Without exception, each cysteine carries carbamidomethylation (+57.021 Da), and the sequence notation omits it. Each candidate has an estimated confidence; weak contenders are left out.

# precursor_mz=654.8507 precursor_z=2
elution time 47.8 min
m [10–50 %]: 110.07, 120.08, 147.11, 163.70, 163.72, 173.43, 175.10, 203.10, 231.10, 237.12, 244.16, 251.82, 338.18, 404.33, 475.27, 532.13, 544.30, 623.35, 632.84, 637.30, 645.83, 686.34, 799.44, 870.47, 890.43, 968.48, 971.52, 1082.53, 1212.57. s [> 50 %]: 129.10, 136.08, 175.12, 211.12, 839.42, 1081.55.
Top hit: ARLESEIATYR
Est. probability: 0.99
Not ruled out: none close
Molecular formula: C56H93N17O19
Monoisotopic mass: 1307.6834 Da
Error: +2.7 ppm
Matched intensity: 51%
Cleavages seen: 8 of 10
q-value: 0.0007
Precursor neutral mass: 1307.687 Da
Assigned peaks:
imm. Y 136.08
y(1) 175.12
b(2)-NH3 211.12
y(2) 338.18
y(5) 623.35
p-H2O++ 645.83
b(6) 686.34
b(7) 799.44
y(7) 839.42
b(8) 870.47
y(8) 968.48
b(9) 971.52
y(9) 1081.55

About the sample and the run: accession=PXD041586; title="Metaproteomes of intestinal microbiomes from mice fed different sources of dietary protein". Digestion: trypsin. The spectra come from Q Exactive HF, and fragmentation was by HCD.